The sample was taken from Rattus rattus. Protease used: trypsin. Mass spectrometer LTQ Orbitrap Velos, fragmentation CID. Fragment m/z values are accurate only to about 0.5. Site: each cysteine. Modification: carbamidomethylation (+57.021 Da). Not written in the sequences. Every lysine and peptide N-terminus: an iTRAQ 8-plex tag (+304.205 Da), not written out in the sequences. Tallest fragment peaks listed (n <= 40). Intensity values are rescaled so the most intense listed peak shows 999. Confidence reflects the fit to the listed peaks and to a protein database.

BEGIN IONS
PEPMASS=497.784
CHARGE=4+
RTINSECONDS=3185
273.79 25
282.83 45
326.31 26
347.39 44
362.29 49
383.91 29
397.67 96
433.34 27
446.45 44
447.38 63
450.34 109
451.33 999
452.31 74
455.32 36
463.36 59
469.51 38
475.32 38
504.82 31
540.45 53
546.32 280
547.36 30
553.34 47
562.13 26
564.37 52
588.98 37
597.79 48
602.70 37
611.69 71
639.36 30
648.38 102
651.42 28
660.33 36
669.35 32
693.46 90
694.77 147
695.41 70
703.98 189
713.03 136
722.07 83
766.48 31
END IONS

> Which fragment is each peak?
451.33 -> y1; 564.37 -> y2; 651.42 -> y3; 766.48 -> y4; 540.45 -> y7++; 597.79 -> y8++; 648.38 -> y9++; 722.07 -> y10++; 362.29 -> b1; 475.32 -> b2; 546.32 -> b3; 693.46 -> b4; 397.67 -> b5++; 504.82 -> b7++; 669.35 -> b10++; 703.98 -> b11-H2O++; 447.38 -> a2; 713.03 -> b11++ or y10-H2O++; 452.31 -> y1 isotope

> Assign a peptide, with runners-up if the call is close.
GLAFTDVDVDSIK
Estimated confidence: 99%